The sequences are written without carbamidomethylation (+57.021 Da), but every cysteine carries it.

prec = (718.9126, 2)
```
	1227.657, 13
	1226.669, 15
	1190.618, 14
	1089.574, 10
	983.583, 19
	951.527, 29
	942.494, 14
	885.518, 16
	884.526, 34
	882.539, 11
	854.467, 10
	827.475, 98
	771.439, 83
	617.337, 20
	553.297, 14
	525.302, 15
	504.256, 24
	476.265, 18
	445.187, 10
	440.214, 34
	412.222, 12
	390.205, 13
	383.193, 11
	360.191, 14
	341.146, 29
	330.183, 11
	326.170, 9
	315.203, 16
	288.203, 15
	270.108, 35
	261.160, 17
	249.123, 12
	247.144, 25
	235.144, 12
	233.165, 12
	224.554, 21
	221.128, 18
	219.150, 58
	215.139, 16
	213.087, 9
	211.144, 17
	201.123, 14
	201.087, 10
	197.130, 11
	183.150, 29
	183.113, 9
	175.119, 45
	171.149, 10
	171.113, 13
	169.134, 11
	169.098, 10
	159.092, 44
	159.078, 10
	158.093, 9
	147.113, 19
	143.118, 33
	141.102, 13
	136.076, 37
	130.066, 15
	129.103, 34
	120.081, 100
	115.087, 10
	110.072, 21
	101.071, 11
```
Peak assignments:
ion	m/z
y1-17	158.093
y1	175.119
a2	183.150
b2	211.144
internal-PGD	270.108
y2	288.203
internal-PEV	326.170
internal-PGDA	341.146
b4	383.193
internal-PGDAV	440.214
a6	525.302
b6	553.297
y7	771.439
y8	884.526
y9	983.583
y12	1226.669
Sequences that fit:
1) LPGDAVLPEVTGLR, probability 0.99
Modified residues: none | Molecular formula: C64H109N17O20 | Calculated monoisotopic mass: 1435.8035 Da | Share of listed intensity explained: 29% | Backbone bonds with an ion: 7 of 13 | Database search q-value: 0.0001 | Neutral mass: 1435.811 Da

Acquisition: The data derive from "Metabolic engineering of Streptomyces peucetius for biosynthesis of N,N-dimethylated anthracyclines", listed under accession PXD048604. Sample source (organism): Streptomyces peucetius subsp. caesius. Digestion was done with trypsin. MS/MS on Q Exactive HF, fragmentation by HCD.